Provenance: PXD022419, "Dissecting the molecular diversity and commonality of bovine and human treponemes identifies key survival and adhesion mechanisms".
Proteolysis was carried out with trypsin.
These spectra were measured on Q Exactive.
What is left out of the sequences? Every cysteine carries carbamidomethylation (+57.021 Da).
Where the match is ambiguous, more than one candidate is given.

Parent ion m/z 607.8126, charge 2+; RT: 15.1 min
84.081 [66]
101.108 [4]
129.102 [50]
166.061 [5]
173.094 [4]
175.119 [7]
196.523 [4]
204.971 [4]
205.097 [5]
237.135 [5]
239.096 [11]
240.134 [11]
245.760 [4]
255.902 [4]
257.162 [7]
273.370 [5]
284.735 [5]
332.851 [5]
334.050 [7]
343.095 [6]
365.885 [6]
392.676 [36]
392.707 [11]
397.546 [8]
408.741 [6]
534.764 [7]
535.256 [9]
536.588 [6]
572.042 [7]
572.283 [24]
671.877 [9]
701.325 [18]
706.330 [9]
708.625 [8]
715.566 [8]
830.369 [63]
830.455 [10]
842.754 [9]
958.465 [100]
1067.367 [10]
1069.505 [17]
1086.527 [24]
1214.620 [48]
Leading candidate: KQKEEYYAR (confidence 99%)
Modified residues: none
Precursor error: +1.2 ppm
Intensity explained: 60%
Source protein: ATPase (FUT82_06425, A0A0B7GVU4)
Position in protein: 49-57
Precursor neutral mass: 1213.611 Da
Order not fixed by the main ion series: Y6-A8
Identified fragments:
84.081 immonium K-NH3
101.108 a1
175.119 y1
240.134 b2-NH3
257.162 b2
534.764 y8-H2O^2
535.256 y8-NH3^2
572.283 y4
701.325 y5
830.369 y6
958.465 y7
1069.505 y8-NH3
1086.527 y8
1214.620 prec